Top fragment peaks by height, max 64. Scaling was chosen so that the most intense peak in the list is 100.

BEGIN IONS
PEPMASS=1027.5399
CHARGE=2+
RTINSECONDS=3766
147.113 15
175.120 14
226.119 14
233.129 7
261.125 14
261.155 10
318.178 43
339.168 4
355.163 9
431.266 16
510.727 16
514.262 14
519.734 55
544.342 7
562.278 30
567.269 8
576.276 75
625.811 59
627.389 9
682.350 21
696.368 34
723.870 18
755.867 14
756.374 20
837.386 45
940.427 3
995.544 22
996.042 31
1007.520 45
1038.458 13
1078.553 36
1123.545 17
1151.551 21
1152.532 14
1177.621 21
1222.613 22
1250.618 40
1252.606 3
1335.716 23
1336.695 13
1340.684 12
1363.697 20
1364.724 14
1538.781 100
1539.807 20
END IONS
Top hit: ELRDHADSNIVIM(ox)LIGNK
Match confidence: almost certain, 98%
Monoisotopic mass: 2053.0626 Da; Intensity explained: 58%; Observed mass: 2053.065 Da
Fragment assignments: 147.113: y1, 261.155: y2, 318.178: y3, 431.266: y4, 544.342: y5, 514.262: b4, 837.386: b7, 1038.458: b9, 519.734: b9++, 1151.551: b10, 576.276: b10++, 1250.618: b11, 625.811: b11++, 1363.697: b12, 682.350: b12++, 755.867: b13++, 510.727: b9-H2O++, 567.269: b10-H2O++, 1123.545: a10, 1222.613: a11, 995.544: prec-CH4SO++, 261.125: internal-IM(ox), 756.374: b13++ isotope, 996.042: prec-CH4SO++ isotope

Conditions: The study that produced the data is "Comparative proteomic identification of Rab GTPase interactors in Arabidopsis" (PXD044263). Origin (species): Arabidopsis thaliana. Recorded for this sample: strain: Col-0; material: roots; treatment: naphthyl acetic acid; dose: 5 µM; time: 3 days after treatment (17 days growth); medium: 0.3x Murashige and Skoog, 1% sucrose, liquid; extract: anti-GFP co-immunoprecipitation of crosslinked microsomes. Proteins were digested with trypsin. The experiment used Q Exactive as its mass spectrometer.